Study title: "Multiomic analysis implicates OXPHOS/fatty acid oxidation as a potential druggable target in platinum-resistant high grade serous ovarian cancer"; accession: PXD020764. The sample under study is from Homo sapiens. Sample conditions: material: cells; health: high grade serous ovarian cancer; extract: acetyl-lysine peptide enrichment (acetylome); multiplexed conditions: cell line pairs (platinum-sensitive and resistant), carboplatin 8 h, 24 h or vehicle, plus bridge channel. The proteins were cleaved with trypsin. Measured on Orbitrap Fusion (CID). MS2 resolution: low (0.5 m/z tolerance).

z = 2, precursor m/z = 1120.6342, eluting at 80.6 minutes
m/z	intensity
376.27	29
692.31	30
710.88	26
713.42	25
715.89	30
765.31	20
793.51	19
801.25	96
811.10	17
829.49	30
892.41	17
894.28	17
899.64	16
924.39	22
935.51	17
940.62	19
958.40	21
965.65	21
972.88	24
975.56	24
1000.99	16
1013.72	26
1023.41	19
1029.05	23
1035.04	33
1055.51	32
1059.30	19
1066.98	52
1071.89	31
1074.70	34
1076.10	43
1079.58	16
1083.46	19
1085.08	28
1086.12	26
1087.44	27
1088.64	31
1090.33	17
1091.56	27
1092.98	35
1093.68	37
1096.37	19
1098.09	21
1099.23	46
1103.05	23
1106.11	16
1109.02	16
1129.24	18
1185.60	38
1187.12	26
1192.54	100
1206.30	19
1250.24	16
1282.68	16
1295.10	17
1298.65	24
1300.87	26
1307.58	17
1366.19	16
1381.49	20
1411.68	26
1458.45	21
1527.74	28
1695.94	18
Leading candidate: (tmt)-NSNPALNDNLEK(ac)GLLK(tmt)
Probability: 99%
Modifications: a TMT 6/10/11-plex tag on the N-terminus, acetylation on K12 and a TMT 6/10/11-plex tag on K16 | Precursor mass error: -1.8 ppm | Matched intensity: 20% | Bonds covered: 8 of 15 | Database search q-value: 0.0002
Peaks accounted for:
376.27: y1
713.42: b5
829.49: y5
940.62: b7 or y6-H2O
958.40: y6
1055.51: b8
1071.89: y7
1185.60: y8
1282.68: b10
1300.87: y9
1411.68: b11
1527.74: y11
1695.94: y13